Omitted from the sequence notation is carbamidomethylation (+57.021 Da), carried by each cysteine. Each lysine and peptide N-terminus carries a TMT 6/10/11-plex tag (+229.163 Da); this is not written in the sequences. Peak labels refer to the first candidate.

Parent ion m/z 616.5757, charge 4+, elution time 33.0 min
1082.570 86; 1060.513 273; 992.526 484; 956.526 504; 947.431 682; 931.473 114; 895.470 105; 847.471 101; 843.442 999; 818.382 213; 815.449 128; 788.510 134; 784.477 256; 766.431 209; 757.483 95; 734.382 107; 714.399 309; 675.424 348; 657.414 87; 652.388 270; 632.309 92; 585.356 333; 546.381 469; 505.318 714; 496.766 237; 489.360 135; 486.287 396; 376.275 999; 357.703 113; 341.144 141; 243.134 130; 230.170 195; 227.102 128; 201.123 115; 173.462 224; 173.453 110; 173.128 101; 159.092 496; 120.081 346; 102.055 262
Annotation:
ion	m/z
y1 +K	376.275
y2 +E	505.318
y3 +F	652.388
y4 +N	766.431
y5 +E	895.470
y6 +P	992.526
y6++	496.766
b3 +GAQ	486.287
b4 +V	585.356
b5 +E	714.399
b6 +E	843.442
b7 +I	956.526
a6	815.449
SL-CO internal	173.128
SL internal	201.123
EP internal	227.102
EI internal	243.134
PEN internal	341.144
immonium E	102.055
immonium F	120.081
immonium W	159.092
intact tag	230.170
Proposed peptide: GAQVEEIWSLEPENFEK
Estimated probability: 0.99
Could also be: none found
Formula: C106[13C]8H173N23[15N]2O35 | Monoisotopic mass: 2462.2735 Da | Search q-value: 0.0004 | Protein's organism: Homo sapiens | Neutral mass: 2462.274 Da | Residues whose order the peaks leave open: G1-Q3, W8-E11

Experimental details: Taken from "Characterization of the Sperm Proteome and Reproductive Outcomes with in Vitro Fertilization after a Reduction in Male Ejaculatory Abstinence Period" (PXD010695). In terms of species, the sample is from Homo sapiens. Experimental condition: material: sperm from semen; clinical group: normal. For digestion, trypsin was used. Spectra from Orbitrap Fusion, fragmentation method HCD.